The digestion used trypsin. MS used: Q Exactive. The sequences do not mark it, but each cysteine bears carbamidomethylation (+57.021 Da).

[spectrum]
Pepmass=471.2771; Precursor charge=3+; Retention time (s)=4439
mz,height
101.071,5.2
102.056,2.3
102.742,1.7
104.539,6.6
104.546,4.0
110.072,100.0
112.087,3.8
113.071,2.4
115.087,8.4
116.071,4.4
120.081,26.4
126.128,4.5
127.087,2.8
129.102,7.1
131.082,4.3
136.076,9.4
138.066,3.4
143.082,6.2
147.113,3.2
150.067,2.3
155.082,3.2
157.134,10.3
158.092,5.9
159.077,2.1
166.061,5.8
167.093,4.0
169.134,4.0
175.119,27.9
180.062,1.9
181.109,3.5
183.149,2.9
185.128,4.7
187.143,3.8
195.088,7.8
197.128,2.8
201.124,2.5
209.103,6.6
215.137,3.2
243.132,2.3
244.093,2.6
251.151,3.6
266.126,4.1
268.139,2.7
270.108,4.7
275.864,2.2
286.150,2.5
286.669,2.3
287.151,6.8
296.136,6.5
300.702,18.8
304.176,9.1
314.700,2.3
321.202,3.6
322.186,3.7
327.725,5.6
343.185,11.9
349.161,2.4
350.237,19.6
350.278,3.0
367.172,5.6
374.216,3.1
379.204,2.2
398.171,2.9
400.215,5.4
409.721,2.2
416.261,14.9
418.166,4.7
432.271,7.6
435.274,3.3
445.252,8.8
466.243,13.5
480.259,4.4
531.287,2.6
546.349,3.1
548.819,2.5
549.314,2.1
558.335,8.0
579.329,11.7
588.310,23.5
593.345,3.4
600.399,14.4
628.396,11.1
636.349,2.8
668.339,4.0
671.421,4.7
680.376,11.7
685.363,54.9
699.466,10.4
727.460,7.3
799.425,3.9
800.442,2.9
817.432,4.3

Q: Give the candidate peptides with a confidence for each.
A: FRKPVVPGDQLR
Confidence in the match: confident, 99%

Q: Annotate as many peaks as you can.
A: Imm-Q at 101.071, Imm-R-NH3 at 112.087, Imm-F at 120.081, y1-NH3 at 158.092, y1 at 175.119, internal-PGD at 270.108, b2-NH3 at 287.151, b2 at 304.176, b5 2+ at 314.700, y6 2+ at 343.185, y3 at 416.261, b3 at 432.271, y4 at 531.287, y5 at 588.310, a5 at 600.399, b5 at 628.396, y6-NH3 at 668.339, y6 at 685.363, a6 at 699.466, b6 at 727.460
Probable co-eluting peptide: TGHALLHTLYQR (3+), giving b2 at 159.077, b3 at 296.136, b4 at 367.172, y3 at 466.243, b5 at 480.259, y4 at 579.329, y5 at 680.376, y6 at 817.432